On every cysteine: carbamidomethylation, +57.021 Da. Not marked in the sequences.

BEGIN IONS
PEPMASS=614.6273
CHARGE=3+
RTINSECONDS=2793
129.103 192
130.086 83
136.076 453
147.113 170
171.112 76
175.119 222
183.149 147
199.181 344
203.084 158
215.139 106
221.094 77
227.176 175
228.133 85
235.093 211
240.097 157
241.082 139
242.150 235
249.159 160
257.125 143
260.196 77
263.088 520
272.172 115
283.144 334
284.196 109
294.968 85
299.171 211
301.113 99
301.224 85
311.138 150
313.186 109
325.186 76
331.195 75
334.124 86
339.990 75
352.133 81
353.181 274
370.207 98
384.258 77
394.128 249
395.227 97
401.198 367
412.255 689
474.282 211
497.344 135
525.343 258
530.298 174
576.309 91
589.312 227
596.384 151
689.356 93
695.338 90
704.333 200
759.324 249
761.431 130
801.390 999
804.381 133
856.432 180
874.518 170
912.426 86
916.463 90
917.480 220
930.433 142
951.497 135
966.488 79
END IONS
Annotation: 175.119: y1; 199.181: a2; 227.176: b2; 301.113: int(NGE); 401.198: y6^2; 474.282: y3; 589.312: y4; 704.333: y5; 801.390: y6; 930.433: y7
Proposed peptide: IINGEQQEEPDDWLR
How sure: almost certain, 99%
Mods: none | Formula: C79H120N22O29 | Matched intensity: 25% | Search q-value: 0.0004 | Protein match: Alpha-1,4 glucan phosphorylase (PSYICH_LOCUS817, A0A9P0CIF6) | Residues: 171-185 | Measured neutral mass: 1840.860 Da | Order taken from the database: N3-E8, W13-L14

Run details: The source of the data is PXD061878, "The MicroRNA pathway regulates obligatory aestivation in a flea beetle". Organism of origin: Psylliodes chrysocephalus. Sample conditions: material: whole body, adult females (pool of 4). Digestion enzyme: trypsin. Fragment spectra were generated by HCD and measured on Q Exactive.